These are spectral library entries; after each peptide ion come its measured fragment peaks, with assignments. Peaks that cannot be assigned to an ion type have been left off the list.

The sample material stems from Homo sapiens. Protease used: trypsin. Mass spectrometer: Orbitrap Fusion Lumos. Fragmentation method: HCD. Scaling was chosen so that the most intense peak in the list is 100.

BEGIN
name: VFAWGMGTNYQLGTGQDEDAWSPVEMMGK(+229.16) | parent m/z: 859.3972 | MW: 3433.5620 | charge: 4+
mz,rel_int,Ion
120.080,16,imm(F)
136.075,13,imm(Y)
157.097,2,int SP-CO
159.091,37,imm(W)
167.081,2,int SP-H2O
169.133,24,int PV-CO
185.092,5,int SP
197.128,15,int PV
201.124,2,int VE-CO
216.097,2,int TN
219.149,17,a2
229.118,4,int VE
230.170,18,intact tag
245.078,3,int DE
247.144,17,b2
258.123,4,int AW
284.160,4,int SPV
292.129,3,int YQ
301.114,2,int GQD
315.146,3,int AWG
318.181,14,b3
326.171,20,int PVE
360.104,4,int DED
360.156,3,int VEM
375.146,2,int WGM
376.276,17,y1
413.203,6,int SPVE
433.298,100,y2
436.185,3,int GTNY
457.212,5,int PVEM
504.261,4,b4
510.774,7,y7^2
561.279,3,b5
564.338,56,y3
692.319,3,b6
695.378,33,y4
806.414,7,y5-H2O
824.421,32,y5
923.487,8,y6
946.417,2,b9-H2O
964.434,3,b9
1020.541,35,y7
1107.572,16,y8
1293.644,3,y9
END
Certainty: high, 99%

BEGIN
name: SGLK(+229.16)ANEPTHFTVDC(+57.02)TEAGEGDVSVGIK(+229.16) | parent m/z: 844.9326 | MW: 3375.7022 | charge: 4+
mz,rel_int,Ion
110.071,13,imm(H)
120.081,5,imm(F)
159.113,6,int VS-CO
187.072,12,int GE
187.108,12,int VS
230.170,26,intact tag
359.118,6,int GEGD
376.276,58,y1
489.360,30,y2
546.382,100,y3
615.398,9,b4
632.845,10,b10^2
645.448,25,y4
686.452,7,b5
706.383,12,b11^2
732.481,68,y5
748.403,9,b12-NH3^2
756.903,28,b12^2
797.434,10,b13-H2O^2
800.483,10,b6
806.439,14,b13^2
831.557,7,y6
863.951,42,b14^2
929.529,26,b7
935.450,7,b15-NH3^2
943.974,10,b15^2
985.479,17,b16-H2O^2
1050.008,9,b17-H2O^2
1059.011,30,b17^2
1094.551,8,b18^2
1123.039,9,b19^2
1127.639,11,b9
END
Certainty: high, 99%

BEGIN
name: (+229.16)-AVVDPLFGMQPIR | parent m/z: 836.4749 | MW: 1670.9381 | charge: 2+
mz,rel_int,Ion
120.080,3,imm(F)
175.118,7,y1
183.148,3,int PL-CO
211.143,1,int PL
230.169,19,intact tag
271.176,1,y2-NH3
273.211,7,a1
301.207,21,b1
368.229,6,y3-NH3
372.280,5,a2
385.255,4,y3
400.275,15,b2
471.353,1,a3
499.345,9,b3
614.370,48,b4
674.335,3,int PLFGMQ
701.379,3,y6
711.426,1,b5
824.508,6,b6
827.472,2,precursor-H2O^2
848.440,3,y7
943.573,1,a7
971.568,3,b7
1028.598,5,b8
1041.557,4,y9-NH3
1058.580,100,y9
1159.637,3,b9
1173.604,7,y10
1272.674,8,y11
1287.697,3,b10
1371.743,6,y12
END
Certainty: high, 99%

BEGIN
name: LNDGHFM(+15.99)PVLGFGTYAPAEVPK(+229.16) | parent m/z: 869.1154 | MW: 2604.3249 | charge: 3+
mz,rel_int,Ion
110.071,3,imm(H)
120.080,10,imm(F)
136.075,14,imm(Y)
141.101,7,int AP-CO
159.076,1,int GT
169.096,9,int AP
169.133,7,int PV-CO
177.102,4,int GF-CO
197.127,2,int PV
205.097,2,int GF
229.118,1,int EV
230.170,11,intact tag
237.167,2,y2^2
262.118,1,int GFG
298.140,20,int PAE
310.212,1,int PVL
376.276,14,y1
397.209,6,int PAEV
435.269,1,y6^2
473.330,100,y2
509.247,3,a5
514.240,2,b9^2
537.244,4,b5
570.780,1,b10^2
572.399,11,y3
599.293,2,b11^2
656.317,3,a6
672.828,1,b12^2
683.430,2,y4-H2O
684.313,6,b6
701.442,7,y4
767.353,5,b7-CH4SO
772.479,4,y5
813.347,1,b7-H2O
831.351,11,b7
940.574,4,y7
963.473,3,b9-CH4SO
999.471,3,a9
1027.474,8,b9
1076.558,3,b10-CH4SO
1112.564,2,a10
1133.579,1,b11-CH4SO
1140.559,5,b10
1197.580,5,b11
1280.642,1,b12-CH4SO
1344.636,1,b12
1485.708,2,b14-NH3
END
Certainty: high, 99%